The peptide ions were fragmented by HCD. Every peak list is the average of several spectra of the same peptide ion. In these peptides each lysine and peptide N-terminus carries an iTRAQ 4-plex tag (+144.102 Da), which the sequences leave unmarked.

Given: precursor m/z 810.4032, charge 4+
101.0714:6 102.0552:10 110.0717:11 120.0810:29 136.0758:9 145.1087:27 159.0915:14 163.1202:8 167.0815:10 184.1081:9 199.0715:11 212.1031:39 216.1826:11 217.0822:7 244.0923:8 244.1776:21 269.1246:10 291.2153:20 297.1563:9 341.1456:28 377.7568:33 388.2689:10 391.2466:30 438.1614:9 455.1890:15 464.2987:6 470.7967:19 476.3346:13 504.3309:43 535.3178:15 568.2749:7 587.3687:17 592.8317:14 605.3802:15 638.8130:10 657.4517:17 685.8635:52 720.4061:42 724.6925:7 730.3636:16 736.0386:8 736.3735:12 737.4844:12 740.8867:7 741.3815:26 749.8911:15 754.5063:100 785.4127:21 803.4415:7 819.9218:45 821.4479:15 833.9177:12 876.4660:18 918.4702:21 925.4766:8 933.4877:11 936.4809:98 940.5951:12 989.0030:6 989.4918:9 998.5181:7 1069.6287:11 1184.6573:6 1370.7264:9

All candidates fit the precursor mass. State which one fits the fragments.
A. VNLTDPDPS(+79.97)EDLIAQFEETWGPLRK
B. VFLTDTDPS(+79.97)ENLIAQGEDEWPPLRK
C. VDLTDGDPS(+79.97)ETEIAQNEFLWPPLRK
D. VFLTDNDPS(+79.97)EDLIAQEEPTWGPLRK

VFLTDTDPS(+79.97)ENLIAQGEDEWPPLRK, candidate B.

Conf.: 0.99
Matched peaks: 291.2153 = y1+ | 657.4517 = y4+ | 754.5063 = y5+ | 377.7568 = y5++ | 940.5951 = y6+ | 470.7967 = y6++ | 1069.6287 = y7+ | 535.3178 = y7++ | 1184.6573 = y8+ | 592.8317 = y8++ | 1370.7264 = y10+ | 685.8635 = y10++ | 749.8911 = y11++ | 785.4127 = y12++ | 244.1776 = b1+ | 391.2466 = b2+ | 504.3309 = b3+ | 605.3802 = b4+ | 720.4061 = b5+ | 821.4479 = b6+ | 936.4809 = b7+ | 737.4844 = y5-NH3+ | 740.8867 = y11-H2O++ | 741.3815 = y11-NH3++ | 587.3687 = b4-H2O+ | 803.4415 = b6-H2O+ | 918.4702 = b7-H2O+ | 216.1826 = a1+ | 476.3346 = a3+ | 199.0715 = int. TD-H2O | 217.0822 = int. TD | 244.0923 = int. EN | 464.2987 = int. PPLR | 101.0714 = immonium Q | 102.0552 = immonium E | 120.0810 = immonium F | 159.0915 = immonium W | 145.1087 = intact tag